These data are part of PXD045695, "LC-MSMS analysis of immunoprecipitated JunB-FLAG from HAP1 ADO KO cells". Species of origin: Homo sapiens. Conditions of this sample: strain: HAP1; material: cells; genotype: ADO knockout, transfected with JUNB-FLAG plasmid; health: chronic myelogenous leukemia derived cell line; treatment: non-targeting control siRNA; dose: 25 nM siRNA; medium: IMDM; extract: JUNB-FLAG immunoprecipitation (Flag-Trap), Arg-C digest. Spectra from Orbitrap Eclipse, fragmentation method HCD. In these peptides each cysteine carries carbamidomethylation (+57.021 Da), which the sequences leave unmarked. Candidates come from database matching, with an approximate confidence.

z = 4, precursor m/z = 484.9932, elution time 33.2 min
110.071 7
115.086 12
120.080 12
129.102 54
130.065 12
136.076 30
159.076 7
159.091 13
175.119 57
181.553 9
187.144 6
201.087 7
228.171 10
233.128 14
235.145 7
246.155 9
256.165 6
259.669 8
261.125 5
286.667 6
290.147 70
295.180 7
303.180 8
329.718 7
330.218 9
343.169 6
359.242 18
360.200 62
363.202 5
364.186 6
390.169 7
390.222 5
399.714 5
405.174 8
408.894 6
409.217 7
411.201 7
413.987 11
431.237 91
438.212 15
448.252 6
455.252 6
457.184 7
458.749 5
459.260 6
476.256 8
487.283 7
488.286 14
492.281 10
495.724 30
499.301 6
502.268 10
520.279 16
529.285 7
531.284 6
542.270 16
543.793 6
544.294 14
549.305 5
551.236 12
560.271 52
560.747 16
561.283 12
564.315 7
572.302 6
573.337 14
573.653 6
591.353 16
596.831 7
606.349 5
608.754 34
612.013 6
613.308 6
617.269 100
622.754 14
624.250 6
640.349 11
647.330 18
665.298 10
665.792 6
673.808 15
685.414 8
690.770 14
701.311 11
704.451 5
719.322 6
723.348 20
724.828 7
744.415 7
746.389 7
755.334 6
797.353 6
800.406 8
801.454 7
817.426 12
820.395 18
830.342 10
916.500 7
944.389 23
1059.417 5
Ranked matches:
  VKVYTLNEDRQWDDR, probability 99%
Cleavages seen: 10 of 14; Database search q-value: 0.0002; Measured neutral mass: 1935.944 Da
Annotated peaks: y1 = 175.119; y2 = 290.147; y3 = 405.174; y5 = 719.322; y6++ = 438.212; y7++ = 495.724; y9++ = 617.269; y10++ = 673.808; y14+++ = 613.308; b2 = 228.171; b5 = 591.353; y5-H2O = 701.311; y8-H2O++ = 551.236; y9-NH3++ = 608.754; y10-NH3++ = 665.298; y12-NH3++ = 797.353; b5-H2O = 573.337; b7-NH3 = 801.454; internal-VYT = 364.186; internal-KVYT = 492.281; imm(Y) = 136.076; imm(W) = 159.091